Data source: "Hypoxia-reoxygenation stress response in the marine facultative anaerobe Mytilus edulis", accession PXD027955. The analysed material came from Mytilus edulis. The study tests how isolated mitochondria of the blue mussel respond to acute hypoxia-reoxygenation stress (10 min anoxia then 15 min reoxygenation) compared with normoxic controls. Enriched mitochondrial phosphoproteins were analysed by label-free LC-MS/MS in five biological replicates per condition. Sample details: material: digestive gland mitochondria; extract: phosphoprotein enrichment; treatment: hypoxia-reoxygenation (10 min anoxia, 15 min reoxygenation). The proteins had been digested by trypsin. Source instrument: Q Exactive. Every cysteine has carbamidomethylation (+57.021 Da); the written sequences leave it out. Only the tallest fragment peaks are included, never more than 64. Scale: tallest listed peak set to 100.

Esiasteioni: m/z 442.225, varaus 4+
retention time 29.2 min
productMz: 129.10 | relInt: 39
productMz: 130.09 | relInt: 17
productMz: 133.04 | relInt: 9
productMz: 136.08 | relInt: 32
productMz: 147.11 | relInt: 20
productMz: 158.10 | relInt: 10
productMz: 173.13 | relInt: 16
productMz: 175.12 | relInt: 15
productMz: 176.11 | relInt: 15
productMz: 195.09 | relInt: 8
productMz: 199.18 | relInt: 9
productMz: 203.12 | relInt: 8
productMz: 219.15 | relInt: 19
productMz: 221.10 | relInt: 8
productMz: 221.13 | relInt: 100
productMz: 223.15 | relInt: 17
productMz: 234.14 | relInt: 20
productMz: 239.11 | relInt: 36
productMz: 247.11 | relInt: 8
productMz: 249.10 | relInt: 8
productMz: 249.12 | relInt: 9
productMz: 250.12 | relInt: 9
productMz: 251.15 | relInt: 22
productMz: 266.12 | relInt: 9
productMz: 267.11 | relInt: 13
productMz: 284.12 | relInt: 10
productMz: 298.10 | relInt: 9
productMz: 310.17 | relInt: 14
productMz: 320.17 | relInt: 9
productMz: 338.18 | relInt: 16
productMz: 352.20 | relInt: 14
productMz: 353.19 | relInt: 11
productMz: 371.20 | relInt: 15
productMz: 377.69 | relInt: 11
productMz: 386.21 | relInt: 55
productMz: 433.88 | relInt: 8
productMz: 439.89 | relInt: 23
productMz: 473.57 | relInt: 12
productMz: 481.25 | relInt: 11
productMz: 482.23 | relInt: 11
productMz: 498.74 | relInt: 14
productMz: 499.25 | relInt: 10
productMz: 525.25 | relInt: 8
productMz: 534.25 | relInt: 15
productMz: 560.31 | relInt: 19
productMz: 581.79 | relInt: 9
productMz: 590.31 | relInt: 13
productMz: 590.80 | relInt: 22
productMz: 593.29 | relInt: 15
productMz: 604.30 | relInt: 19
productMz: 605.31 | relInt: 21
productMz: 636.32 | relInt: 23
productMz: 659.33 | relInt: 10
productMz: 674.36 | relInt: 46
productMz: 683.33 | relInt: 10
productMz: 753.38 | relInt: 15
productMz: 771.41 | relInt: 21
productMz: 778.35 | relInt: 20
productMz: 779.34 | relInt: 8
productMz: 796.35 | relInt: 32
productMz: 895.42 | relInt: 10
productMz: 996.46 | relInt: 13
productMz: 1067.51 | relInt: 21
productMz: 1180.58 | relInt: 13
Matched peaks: 147.11 = y1; 234.14 = y2; 371.20 = y3; 499.25 = y4; 636.32 = y5; 796.35 = y6; 266.12 = y6 3+; 895.42 = y7; 996.46 = y8; 498.74 = y8 2+; 1067.51 = y9; 534.25 = y9 2+; 1180.58 = y10; 590.80 = y10 2+; 659.33 = y11 2+; 439.89 = y11 3+; 473.57 = y12 3+; 249.12 = b2; 129.10 = y1-H2O; 130.09 = y1-NH3; 353.19 = y3-H2O; 481.25 = y4-H2O; 482.23 = y4-NH3; 778.35 = y6-H2O; 525.25 = y9-H2O 2+; 581.79 = y10-H2O 2+; 221.13 = a2; 221.10 = TH-H2O internal; 223.15 = HL-CO internal; 239.11 = TH internal; 251.15 = HL internal; 298.10 = CH internal; 320.17 = VTH-H2O internal; 338.18 = VTH internal; 352.20 = THL internal; 133.04 = Imm-C(cam)
Hits:
- TFVTHLATVCHQHSK, 0.99
Elemental formula: C77H120N24O22S
Share of listed intensity explained: 59%
Cleavages seen: 13 of 14
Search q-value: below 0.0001
Protein: Elongation factor Ts, mitochondrial (MEDL_53439, A0A8S3U5U0)
Residues: 727-741
Organism: Mytilus edulis
Precursor neutral mass: 1764.871 Da